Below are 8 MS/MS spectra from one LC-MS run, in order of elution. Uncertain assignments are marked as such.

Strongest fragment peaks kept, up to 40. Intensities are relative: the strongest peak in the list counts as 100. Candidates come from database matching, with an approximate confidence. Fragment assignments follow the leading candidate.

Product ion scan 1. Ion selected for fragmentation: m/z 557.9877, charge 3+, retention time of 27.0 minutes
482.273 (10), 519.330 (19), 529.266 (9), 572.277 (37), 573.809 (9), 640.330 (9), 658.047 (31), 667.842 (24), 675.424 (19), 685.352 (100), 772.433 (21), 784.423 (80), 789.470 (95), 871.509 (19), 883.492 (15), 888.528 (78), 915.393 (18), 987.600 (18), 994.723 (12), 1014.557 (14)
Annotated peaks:
519.330  y4
675.424  y5 +K(+27.99)
789.470  y6 +N
888.528  y7 +V
987.600  y8 +V
772.433  y13++
572.277  b5
685.352  b6 +I
784.423  b7 +V
883.492  b8 +V
871.509  y7-NH3
Best hit: KQEEGIVVNK(+27.99)FKPK (fair); else KQEEGIVVNKFK(+27.99)PK (speculative)
Positional isomers that this scan does not fully resolve.

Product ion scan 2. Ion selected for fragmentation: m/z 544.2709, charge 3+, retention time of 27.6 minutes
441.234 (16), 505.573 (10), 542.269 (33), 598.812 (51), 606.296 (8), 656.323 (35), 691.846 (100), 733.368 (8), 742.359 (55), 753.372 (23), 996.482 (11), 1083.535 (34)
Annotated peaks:
606.296  y4
753.372  y5 +F
441.234  y6++ +K
996.482  y7 +D
1083.535  y8 +S
542.269  y8++
598.812  y9++ +L
656.323  y10++ +D
691.846  y11++ +A
742.359  y12++ +T
733.368  y12-H2O++
Best hit: FTADLSDKFC(+57.02)KE(+14.02)R (tentative); else FTADLSDKFC(+57.02)K(+14.02)ER (tentative); else FTADLSDKFC(+57.02)KER(+14.02) (speculative)
Positional isomers that this scan does not fully resolve.

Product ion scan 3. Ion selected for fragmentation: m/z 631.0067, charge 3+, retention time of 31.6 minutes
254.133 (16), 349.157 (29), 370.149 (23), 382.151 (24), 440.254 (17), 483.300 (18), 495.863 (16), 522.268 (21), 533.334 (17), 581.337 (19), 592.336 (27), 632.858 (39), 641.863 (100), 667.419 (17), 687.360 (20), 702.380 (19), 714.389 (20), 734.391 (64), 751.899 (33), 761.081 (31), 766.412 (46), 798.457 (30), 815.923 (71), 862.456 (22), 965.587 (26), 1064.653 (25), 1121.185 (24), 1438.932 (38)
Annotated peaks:
440.254  b4
667.419  b6 +VK
965.587  b9 +IQG
483.300  b9++
1064.653  b10 +V
641.863  b11++ +W(+31.99)
751.899  b13++ +YG
815.923  b14++ +Q
632.858  b11-H2O++
714.389  b12-H2O++
Best hit: VPKDVKIQGVW(+31.99)YGQLE (speculative); else VPKDVKIQGVW(+31.99)YGQIE (speculative)
I/L variants: identical fragment masses.

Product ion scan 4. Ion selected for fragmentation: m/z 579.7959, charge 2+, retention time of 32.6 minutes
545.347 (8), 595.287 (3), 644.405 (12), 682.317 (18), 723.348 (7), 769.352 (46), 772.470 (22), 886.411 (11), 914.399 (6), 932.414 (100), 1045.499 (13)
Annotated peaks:
595.287  y5
682.317  y6 +S
769.352  y7 +S
932.414  y8 +Y
1045.499  y9 +L
914.399  y8-H2O
Best hit: LLYSSAFS(+27.99)SR (tentative); else LLYSSAFSS(+27.99)R (tentative)
Positional isomers that this scan does not fully resolve.

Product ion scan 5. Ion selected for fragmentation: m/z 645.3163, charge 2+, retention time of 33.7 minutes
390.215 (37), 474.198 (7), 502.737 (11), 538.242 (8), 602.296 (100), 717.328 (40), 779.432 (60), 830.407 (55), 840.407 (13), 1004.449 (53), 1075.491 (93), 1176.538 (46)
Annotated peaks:
390.215  y3 +GWK
602.296  y5 +PD
717.328  y6 +D
830.407  y7 +L
1004.449  y8 +C(+71.04)
1075.491  y9 +A
1176.538  y10 +T
Best hit: ITAC(+71.04)LDPDGWK (fair)

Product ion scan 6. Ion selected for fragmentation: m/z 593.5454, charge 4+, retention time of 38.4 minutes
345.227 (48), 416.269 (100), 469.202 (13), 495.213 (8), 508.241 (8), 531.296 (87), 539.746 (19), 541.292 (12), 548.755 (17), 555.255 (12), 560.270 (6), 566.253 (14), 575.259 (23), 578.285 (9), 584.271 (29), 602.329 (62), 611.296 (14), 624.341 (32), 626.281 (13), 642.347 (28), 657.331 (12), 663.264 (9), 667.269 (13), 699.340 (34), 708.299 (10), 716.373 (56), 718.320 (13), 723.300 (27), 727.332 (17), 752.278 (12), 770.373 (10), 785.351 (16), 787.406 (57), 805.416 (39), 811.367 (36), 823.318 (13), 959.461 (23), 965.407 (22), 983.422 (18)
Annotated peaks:
345.227  y3 +IGR
416.269  y4 +A
531.296  y5 +D
602.329  y6 +A
716.373  y7 +N
787.406  y8 +A
983.422  y10 +GD(+23.96)
548.755  y11++ +L
584.271  y12++ +A
727.332  y15++ +SQA
541.292  b5
642.347  b6 +T
805.416  b7 +Y
699.340  y7-NH3
770.373  y8-NH3
965.407  y10-H2O
539.746  y11-H2O++
575.259  y12-H2O++
718.320  y15-H2O++
624.341  b6-H2O
Best hit: VQLAETYLSQAALGDANADAIGR, carrying an aluminium ion in place of three protons (+23.958 Da) at an undetermined site (good)

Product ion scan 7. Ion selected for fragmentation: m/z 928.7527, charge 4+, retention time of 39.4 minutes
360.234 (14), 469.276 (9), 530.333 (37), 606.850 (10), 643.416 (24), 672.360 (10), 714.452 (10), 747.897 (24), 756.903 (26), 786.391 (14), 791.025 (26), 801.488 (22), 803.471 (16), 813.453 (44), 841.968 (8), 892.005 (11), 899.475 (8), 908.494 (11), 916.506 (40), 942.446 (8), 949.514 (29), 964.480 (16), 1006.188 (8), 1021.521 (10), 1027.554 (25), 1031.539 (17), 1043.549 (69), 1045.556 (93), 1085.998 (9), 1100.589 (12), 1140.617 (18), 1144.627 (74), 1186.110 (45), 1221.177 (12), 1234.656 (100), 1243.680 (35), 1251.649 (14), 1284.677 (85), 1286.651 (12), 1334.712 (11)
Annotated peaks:
530.333  y6
643.416  y7 +I
714.452  y8 +A
801.488  y9 +S
916.506  y10 +D
1045.556  y11 +E
1144.627  y12 +V
1243.680  y13 +V
1043.549  y21++
469.276  b4
1027.554  b9
756.903  b14++
813.453  b15++ +L
841.968  b16++ +G
1234.656  b23++
899.475  y10-NH3
747.897  b14-H2O++
Best hit: KKPDPAIYNLAAETLGVDPSKC(+57.02)VVVEDSAIGLAAAK via the M+1 peak (good)
Backbone bonds with an ion: 13 of 35 | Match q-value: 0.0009

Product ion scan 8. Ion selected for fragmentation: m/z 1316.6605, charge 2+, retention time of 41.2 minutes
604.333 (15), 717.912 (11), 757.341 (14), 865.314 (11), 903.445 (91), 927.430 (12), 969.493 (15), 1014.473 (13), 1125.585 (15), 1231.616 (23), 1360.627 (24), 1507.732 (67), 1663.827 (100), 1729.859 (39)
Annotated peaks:
604.333  y6
903.445  y9 +PSD
1231.616  y12 +SLQ
1507.732  y14 +FE
1663.827  y16 +GV
757.341  b7
969.493  b9 +VI
1125.585  b11 +GV
1729.859  b16
1014.473  y10-NH3
Best hit: S(+27.99)KPETGEVIGVFESLQPSDTDLGAK (speculative); else (+27.99)-SKPETGEVIGVFESLQPSDTDLGAK (speculative); else SKPET(+27.99)GEVIGVFESLQPSDTDLGAK (speculative)
Positional isomers that this scan does not fully resolve.

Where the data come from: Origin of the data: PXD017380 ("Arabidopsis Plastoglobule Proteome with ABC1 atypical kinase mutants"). Organism of origin: Arabidopsis thaliana. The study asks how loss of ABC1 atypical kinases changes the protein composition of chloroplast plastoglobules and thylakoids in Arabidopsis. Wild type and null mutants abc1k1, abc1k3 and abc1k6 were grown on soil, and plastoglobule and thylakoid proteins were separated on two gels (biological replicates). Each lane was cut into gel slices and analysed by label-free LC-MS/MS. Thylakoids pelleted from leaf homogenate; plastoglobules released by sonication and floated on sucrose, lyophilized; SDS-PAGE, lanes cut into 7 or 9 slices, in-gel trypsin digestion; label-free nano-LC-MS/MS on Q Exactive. Enzyme: trypsin. These spectra were measured on Q Exactive.